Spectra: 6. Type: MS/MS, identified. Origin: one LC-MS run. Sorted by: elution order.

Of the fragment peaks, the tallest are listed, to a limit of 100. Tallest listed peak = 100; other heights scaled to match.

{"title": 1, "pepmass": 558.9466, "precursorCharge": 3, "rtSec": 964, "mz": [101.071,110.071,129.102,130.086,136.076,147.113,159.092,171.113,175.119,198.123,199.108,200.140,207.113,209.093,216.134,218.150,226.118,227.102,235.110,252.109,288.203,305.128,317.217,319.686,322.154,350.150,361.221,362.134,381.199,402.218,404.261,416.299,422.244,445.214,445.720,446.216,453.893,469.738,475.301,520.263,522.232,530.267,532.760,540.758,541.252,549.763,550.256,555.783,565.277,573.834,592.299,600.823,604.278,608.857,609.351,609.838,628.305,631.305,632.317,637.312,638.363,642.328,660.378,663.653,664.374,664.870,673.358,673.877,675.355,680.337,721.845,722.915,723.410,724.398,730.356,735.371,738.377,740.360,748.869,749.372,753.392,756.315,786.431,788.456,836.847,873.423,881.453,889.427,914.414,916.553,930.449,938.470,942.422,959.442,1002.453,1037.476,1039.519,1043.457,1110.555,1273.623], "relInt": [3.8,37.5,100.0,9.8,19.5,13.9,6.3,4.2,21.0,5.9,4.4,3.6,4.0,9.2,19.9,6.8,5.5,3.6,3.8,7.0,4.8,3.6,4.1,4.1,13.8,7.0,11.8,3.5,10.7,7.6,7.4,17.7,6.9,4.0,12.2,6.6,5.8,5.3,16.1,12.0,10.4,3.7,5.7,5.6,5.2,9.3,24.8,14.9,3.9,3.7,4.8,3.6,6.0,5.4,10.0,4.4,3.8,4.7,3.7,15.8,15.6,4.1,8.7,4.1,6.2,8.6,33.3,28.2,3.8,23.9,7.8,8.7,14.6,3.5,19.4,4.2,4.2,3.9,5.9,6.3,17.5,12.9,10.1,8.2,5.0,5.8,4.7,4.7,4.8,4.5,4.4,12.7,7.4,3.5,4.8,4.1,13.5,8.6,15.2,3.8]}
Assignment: KSWGNIMHRFDQR (prob. 90%)
Mods: none | Calculated mass: 1673.8209 Da | Protein's organism: Akkermansia muciniphila | Precursor neutral mass: 1673.818 Da
Ions assigned: 101.071 [immonium Q] | 110.071 [immonium H] | 159.092 [immonium W] | 175.119 [y(1)] | 198.123 [b(2)-H2O] | 199.108 [b(2)-NH3] | 216.134 [b(2)] | 402.218 [b(3)] | 555.783 [b(9)^2] | 565.277 [y(4)] | 628.305 [y(10)-H2O^2] | 637.312 [y(10)^2] | 721.845 [y(11)-NH3^2] | 730.356 [y(11)^2] | 1110.555 [b(9)] | 1273.623 [y(10)]
Likely also present: NHPPLNLVEATQKKEDIRK, 4+, precursor 558.32. Ions: 147.113 [y(1)] | 252.109 [b(2)] | 416.299 [y(3)] | 446.216 [b(4)] | 786.431 [b(7)] | 916.553 [y(7)]

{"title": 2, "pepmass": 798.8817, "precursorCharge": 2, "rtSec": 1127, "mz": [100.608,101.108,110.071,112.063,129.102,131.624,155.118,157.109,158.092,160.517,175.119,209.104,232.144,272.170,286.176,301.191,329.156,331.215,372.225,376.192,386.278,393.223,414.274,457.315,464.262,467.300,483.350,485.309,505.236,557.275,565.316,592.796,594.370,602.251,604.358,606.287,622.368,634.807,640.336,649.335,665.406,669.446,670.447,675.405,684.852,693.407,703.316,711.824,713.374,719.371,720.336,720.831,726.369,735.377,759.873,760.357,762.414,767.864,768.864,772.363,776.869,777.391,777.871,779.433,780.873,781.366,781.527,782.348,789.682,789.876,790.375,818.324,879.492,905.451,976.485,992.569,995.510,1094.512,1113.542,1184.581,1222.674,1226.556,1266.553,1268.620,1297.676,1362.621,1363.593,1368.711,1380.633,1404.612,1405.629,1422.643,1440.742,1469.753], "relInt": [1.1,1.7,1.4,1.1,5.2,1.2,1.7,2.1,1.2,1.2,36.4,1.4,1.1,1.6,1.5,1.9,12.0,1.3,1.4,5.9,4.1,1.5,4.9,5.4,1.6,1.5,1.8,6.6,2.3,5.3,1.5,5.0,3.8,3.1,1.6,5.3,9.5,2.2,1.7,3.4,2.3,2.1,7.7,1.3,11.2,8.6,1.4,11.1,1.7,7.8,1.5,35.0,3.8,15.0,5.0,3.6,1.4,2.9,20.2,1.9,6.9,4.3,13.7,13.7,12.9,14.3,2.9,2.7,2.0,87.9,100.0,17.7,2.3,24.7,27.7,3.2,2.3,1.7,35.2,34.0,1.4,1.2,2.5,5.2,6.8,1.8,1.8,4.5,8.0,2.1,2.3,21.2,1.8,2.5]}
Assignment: RGDSGETDLMFGRR (prob. 90%)
Mods: none | Calculated mass: 1595.7474 Da | Protein's organism: Akkermansia muciniphila | Precursor neutral mass: 1595.749 Da
Ions assigned: 157.109 [y(1)-H2O] | 158.092 [y(1)-NH3] | 175.119 [y(1)] | 329.156 [b(3)] | 331.215 [y(2)] | 602.251 [b(6)] | 634.807 [y(11)^2] | 703.316 [b(13)-NH3^2] | 711.824 [b(13)^2] | 720.831 [y(13)^2] | 762.414 [y(6)-NH3] | 779.433 [y(6)] | 789.876 [prec-H2O^2] | 790.375 [prec-NH3^2] | 818.324 [b(8)] | 995.510 [y(8)] | 1266.553 [b(12)] | 1268.620 [y(11)] | 1404.612 [b(13)-H2O] | 1405.629 [b(13)-NH3] | 1422.643 [b(13)]
Likely also present: KTAIAHAWLTEGSGR, 2+, precursor 799.43. Ions: 376.192 [y(4)] | 414.274 [b(4)] | 485.309 [b(5)] | 505.236 [y(5)] | 606.287 [y(6)] | 622.368 [b(6)] | 693.407 [b(7)] | 719.371 [y(7)] | 905.451 [y(8)] | 976.485 [y(9)] | 992.569 [b(9)] | 1113.542 [y(10)] | 1184.581 [y(11)] | 1469.753 [y(14)]

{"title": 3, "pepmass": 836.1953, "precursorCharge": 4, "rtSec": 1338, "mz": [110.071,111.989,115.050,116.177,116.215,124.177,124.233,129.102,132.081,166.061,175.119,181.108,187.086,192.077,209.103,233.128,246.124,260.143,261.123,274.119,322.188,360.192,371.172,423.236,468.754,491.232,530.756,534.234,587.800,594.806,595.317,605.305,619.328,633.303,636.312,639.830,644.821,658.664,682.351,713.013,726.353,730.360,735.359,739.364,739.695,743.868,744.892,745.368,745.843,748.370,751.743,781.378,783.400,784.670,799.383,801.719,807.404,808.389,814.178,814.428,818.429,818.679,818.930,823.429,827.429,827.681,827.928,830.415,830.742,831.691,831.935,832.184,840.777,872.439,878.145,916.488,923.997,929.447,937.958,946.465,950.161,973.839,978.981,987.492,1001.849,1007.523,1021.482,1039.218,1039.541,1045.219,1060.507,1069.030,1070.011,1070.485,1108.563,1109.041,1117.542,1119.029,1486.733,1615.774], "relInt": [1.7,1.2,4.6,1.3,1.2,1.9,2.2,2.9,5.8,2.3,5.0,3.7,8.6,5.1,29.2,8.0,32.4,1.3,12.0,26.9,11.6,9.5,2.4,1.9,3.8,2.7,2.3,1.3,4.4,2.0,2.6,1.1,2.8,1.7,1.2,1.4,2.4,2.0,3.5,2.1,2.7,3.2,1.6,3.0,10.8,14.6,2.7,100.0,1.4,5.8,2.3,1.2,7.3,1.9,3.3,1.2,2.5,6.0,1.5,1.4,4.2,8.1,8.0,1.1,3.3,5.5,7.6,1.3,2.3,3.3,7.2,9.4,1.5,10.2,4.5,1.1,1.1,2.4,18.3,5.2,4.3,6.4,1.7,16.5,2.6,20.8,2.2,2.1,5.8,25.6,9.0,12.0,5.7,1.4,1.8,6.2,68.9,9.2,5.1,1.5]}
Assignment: AHLTATDLHEHRLPTLKENLDRQGSSFVR (prob. 90%)
Mods: none | Calculated mass: 3340.7389 Da | Protein's organism: Akkermansia muciniphila | Precursor neutral mass: 3340.752 Da
Ions assigned: 110.071 [immonium H] | 175.119 [y(1)] | 181.108 [a(2)] | 209.103 [b(2)] | 322.188 [b(3)] | 423.236 [b(4)] | 468.754 [y(8)^2] | 595.317 [b(6)] | 639.830 [y(11)^2] | 751.743 [y(19)^3] | 818.429 [y(28)^4] | 818.679 [y(28)^4+i] | 818.930 [y(28)^4+2i] | 823.429 [b(8)] | 831.691 [prec-H2O^4] | 831.935 [prec-NH3^4] | 832.184 [prec-NH3^4+i] | 878.145 [y(22)^3] | 916.488 [b(24)^3] | 923.997 [y(16)^2] | 950.161 [y(24)^3] | 973.839 [y(25)^3] | 1007.523 [y(26)^3] | 1045.219 [y(27)^3]
Likely also present: SWPYVMKEPSNKNYTSYKER, 3+, precursor 836.41. Ions: 274.119 [b(2)] | 371.172 [b(3)] | 534.234 [b(4)] | 633.303 [b(5)] | 682.351 [y(5)] | 783.400 [y(6)] | 946.465 [y(7)] | 1021.482 [b(8)] | 1060.507 [y(8)] | 1486.733 [y(12)] | 1615.774 [y(13)]

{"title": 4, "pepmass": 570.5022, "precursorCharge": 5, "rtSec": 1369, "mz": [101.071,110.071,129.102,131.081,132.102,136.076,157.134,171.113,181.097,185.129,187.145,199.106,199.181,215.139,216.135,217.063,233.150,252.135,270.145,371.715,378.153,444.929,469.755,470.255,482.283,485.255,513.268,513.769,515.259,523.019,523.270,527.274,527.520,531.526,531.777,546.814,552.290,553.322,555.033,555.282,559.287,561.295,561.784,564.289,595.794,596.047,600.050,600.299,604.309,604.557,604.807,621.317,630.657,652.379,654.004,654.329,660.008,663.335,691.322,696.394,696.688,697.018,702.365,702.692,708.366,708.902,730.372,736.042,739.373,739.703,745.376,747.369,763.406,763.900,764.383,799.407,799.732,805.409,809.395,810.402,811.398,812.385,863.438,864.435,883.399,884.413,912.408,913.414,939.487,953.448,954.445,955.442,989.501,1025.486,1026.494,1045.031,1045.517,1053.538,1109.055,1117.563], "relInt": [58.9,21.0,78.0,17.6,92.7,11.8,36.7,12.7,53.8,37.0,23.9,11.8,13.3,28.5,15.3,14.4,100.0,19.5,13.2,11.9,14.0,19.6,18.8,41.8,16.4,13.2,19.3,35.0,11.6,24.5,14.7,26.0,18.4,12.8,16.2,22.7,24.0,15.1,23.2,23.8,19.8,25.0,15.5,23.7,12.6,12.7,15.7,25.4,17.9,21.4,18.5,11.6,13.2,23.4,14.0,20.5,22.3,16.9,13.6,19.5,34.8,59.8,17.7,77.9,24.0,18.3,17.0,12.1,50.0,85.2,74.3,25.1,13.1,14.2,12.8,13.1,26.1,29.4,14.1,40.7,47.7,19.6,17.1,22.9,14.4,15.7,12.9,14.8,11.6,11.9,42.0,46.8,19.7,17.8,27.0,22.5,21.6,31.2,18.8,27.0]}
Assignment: QQMTKLKVYAGASHPHEAQQPTAITL (prob. 90%)
Mods: none | Calculated mass: 2847.4701 Da | Protein's organism: Akkermansia muciniphila | Precursor neutral mass: 2847.475 Da
Ions assigned: 101.071 [a(1)] | 110.071 [immonium H] | 132.102 [y(1)] | 136.076 [immonium Y] | 215.139 [y(2)-H2O] | 233.150 [y(2)] | 252.135 [internal-PTA-H2O] | 270.145 [internal-PTA] | 604.807 [y(11)^2] | 660.008 [b(18)^3] | 702.692 [b(19)^3] | 745.376 [b(20)^3] | 763.406 [b(14)-H2O^2] | 763.900 [b(14)-NH3^2] | 811.398 [b(22)^3] | 989.501 [b(18)^2] | 1045.031 [b(19)-NH3^2] | 1053.538 [b(19)^2] | 1109.055 [b(20)-NH3^2] | 1117.563 [b(20)^2]

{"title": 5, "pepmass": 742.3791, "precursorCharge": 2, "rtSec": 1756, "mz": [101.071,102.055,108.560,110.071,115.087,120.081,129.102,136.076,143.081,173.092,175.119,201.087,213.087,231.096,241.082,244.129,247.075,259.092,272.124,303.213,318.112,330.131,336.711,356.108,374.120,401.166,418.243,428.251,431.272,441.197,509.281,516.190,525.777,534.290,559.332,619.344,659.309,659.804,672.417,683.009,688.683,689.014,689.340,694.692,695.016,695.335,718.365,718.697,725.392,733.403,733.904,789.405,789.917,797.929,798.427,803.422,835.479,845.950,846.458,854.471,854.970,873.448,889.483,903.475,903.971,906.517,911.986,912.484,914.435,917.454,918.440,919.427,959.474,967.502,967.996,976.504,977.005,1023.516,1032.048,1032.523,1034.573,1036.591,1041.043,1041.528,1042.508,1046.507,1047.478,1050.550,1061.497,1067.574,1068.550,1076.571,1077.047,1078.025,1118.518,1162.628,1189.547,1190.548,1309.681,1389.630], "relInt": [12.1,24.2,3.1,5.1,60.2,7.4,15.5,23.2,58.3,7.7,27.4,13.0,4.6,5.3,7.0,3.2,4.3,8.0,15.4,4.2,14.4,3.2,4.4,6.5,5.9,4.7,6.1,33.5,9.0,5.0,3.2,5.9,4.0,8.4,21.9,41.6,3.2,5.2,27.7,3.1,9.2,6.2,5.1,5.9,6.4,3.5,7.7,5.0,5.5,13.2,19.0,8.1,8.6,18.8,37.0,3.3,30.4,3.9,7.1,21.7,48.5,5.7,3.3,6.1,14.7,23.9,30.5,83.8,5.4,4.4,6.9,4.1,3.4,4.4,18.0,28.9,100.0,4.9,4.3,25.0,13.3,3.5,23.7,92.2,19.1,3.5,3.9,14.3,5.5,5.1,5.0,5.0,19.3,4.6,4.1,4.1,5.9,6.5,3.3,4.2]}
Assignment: MDAVPDWRQLPR (prob. 85%)
Mods: none | Calculated mass: 1482.7402 Da | Protein's organism: Akkermansia muciniphila | Precursor neutral mass: 1482.744 Da
Ions assigned: 101.071 [immonium Q] | 175.119 [y(1)] | 247.075 [b(2)] | 318.112 [b(3)] | 428.251 [y(6)^2] | 525.777 [y(8)-NH3^2] | 534.290 [y(8)^2] | 619.344 [y(10)^2] | 1050.550 [y(8)-NH3] | 1067.574 [y(8)]
Likely also present: AAEEDIERFQQAYLQQKR, 3+, precursor 741.71. Ions: 143.081 [b(2)] | 272.124 [b(3)] | 303.213 [y(2)] | 401.166 [b(4)] | 431.272 [y(3)] | 516.190 [b(5)] | 559.332 [y(4)] | 672.417 [y(5)] | 835.479 [y(6)] | 906.517 [y(7)] | 1034.573 [y(8)] | 1061.497 [b(9)] | 1162.628 [y(9)] | 1189.547 [b(10)]

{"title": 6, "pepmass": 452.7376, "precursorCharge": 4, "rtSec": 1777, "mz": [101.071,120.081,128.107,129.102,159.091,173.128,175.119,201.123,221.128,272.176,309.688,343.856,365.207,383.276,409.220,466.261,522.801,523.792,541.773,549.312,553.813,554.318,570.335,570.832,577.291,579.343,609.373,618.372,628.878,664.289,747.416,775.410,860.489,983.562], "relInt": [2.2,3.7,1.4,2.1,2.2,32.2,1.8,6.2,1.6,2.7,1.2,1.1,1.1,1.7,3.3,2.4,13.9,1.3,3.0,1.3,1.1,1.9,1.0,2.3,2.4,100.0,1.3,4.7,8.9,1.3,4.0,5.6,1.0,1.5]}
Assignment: QRIDFVHADAFVYAR (prob. 90%)
Mods: none | Calculated mass: 1806.9166 Da | Protein's organism: Akkermansia muciniphila | Precursor neutral mass: 1806.921 Da
Ions assigned: 101.071 [a(1)] | 120.081 [immonium F] | 175.119 [y(1)] | 409.220 [y(3)] | 541.773 [b(9)^2] | 577.291 [b(10)^2]

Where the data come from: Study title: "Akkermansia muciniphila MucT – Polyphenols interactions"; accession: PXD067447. Sample organism: Akkermansia muciniphila ATCC BAA-835. Recorded for this sample: strain: MucT (ATCC BAA-835); material: cells; medium: basal medium; treatment: vehicle control; time: 12 h. The digestion used trypsin. Instrument: Orbitrap Exploris 480; fragmentation: HCD.